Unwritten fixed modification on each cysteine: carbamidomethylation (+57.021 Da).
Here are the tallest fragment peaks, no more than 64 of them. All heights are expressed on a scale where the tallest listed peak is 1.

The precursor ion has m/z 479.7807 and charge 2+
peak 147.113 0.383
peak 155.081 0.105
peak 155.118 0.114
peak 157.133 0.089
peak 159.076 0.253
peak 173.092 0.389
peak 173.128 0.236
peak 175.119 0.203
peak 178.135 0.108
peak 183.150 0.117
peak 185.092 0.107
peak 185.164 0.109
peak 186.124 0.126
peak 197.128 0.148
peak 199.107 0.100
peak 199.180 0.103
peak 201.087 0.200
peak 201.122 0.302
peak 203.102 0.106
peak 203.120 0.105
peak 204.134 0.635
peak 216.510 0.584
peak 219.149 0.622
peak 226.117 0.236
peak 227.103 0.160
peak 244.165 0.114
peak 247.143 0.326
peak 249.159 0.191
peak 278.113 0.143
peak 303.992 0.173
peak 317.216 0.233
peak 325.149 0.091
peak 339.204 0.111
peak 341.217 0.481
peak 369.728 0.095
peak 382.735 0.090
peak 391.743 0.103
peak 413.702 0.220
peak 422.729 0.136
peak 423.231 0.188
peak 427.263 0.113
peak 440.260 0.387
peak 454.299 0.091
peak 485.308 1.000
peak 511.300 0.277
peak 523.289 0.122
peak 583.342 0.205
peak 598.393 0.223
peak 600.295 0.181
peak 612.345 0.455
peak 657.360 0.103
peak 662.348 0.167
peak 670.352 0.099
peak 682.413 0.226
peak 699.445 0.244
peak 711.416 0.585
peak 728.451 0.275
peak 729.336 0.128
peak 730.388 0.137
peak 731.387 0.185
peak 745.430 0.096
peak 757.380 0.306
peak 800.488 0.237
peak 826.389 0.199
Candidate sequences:
* SATTLPQLK - good
Calculated monoisotopic mass: 957.5495 Da | Matched intensity: 23% | Bonds covered: 5 of 8 | Protein: DNA ligase (LIG3, F1MQY1) | Taxon: Bos taurus | Neutral mass: 957.547 Da | Order not shown by the fragments: S1-A2, P6-L8
Identified fragments:
147.11: y1
159.08: b2
339.20: internal LPQ
341.22: y6-H2O^2
391.74: y7-H2O^2
427.26: y8-H2O^2
485.31: y4
598.39: y5
682.41: y6-NH3
699.45: y6
800.49: y7
Another precursor seems to contribute: FVVTAPPAR/2 at m/z 479.28, with y1 175.12, b2 247.14, y4 440.26, y5 511.30, y6 612.35, y7 711.42

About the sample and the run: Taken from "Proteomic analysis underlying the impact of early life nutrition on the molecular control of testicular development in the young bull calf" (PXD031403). The sample was prepared from Bos taurus. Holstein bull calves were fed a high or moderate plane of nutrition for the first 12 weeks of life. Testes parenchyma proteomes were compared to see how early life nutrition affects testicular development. Experimental condition: material: testes parenchyma. Digestion was done with trypsin. Which instrument and fragmentation? Q Exactive and HCD.